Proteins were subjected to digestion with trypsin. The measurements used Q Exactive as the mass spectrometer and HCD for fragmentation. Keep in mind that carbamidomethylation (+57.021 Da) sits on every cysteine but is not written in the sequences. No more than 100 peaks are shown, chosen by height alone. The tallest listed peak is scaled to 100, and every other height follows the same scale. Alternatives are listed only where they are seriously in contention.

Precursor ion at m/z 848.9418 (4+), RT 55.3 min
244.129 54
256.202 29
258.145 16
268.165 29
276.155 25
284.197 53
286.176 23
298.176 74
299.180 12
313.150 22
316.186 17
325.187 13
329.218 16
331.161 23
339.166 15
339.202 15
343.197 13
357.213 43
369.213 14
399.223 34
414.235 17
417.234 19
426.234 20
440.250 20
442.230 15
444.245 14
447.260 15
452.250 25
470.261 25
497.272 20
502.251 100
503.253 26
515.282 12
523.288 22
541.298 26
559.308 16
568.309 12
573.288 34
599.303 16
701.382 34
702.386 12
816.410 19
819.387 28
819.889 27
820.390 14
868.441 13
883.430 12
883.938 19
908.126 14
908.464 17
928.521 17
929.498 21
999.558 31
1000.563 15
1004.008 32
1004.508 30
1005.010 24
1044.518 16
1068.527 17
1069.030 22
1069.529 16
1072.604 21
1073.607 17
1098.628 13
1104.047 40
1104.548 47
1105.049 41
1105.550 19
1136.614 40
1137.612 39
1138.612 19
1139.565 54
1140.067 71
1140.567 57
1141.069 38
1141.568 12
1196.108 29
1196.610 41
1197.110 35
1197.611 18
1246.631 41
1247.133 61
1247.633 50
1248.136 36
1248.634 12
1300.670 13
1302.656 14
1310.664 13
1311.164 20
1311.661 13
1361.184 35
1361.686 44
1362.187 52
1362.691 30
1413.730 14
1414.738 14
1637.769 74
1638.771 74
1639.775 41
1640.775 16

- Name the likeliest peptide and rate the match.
  TTLTAAITQTLAAEGLAKPQ[+0.9840]GYFDIDKAPEEK (confidence 95%)

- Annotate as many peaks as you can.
  244.129 internal DK, 258.145 y2-H2O, 268.165 internal LTA-H2O, 276.155 y2, 286.176 internal LTA, 298.176 b3-H2O, 299.180 b3-H2O iso1, 313.150 internal TQT-H2O, 316.186 b3, 325.187 internal ITQ-H2O, 331.161 internal TQT, 343.197 internal ITQ, 357.213 internal IDK, 399.223 b4-H2O, 414.235 internal AITQ, 417.234 b4, 426.234 internal AKPQ[+0.9840], 444.245 internal ITQT, 470.261 b5-H2O, 502.251 y4, 503.253 y4 iso1, 541.298 b6-H2O, 559.308 b6, 573.288 y5, 701.382 y6, 702.386 y6 iso1, 816.410 y7, 819.387 y14++, 819.889 y14++ iso1, 820.390 y14++ iso2, 883.430 y15++, 883.938 y15++ iso1, 929.498 y8, 1004.008 y18++, 1004.508 y18++ iso1, 1005.010 y18++ iso2, 1044.518 y9, 1068.527 y19++, 1069.030 y19++ iso1, 1069.529 y19++ iso2, 1104.047 y20++, 1104.548 y20++ iso1, 1105.049 y20++ iso2, 1105.550 y20++ iso3, 1139.565 y21++, 1140.067 y21++ iso1, 1140.567 y21++ iso2, 1141.069 y21++ iso3, 1196.108 y22++, 1196.610 y22++ iso1, 1197.110 y22++ iso2, 1197.611 y22++ iso3, 1246.631 y23++, 1247.133 y23++ iso1, 1247.633 y23++ iso2, 1248.136 y23++ iso3, 1310.664 y24++, 1311.164 y24++ iso1, 1311.661 y24++ iso2, 1361.184 y25++, 1361.686 y25++ iso1, 1362.187 y25++ iso2, 1362.691 y25++ iso3, 1637.769 y14, 1638.771 y14 iso1, 1639.775 y14 iso2, 1640.775 y14 iso3

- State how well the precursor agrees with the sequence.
  Error in ppm: -0.5 (calculated m/z 848.9422).

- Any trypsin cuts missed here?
  Missed cleavages: 1; C-terminal to K27.

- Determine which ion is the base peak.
  The ion at m/z 502.251 is y4, corresponding to the last 4 residues (PEEK), charge 1+.

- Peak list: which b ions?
  b3, b4 and b6.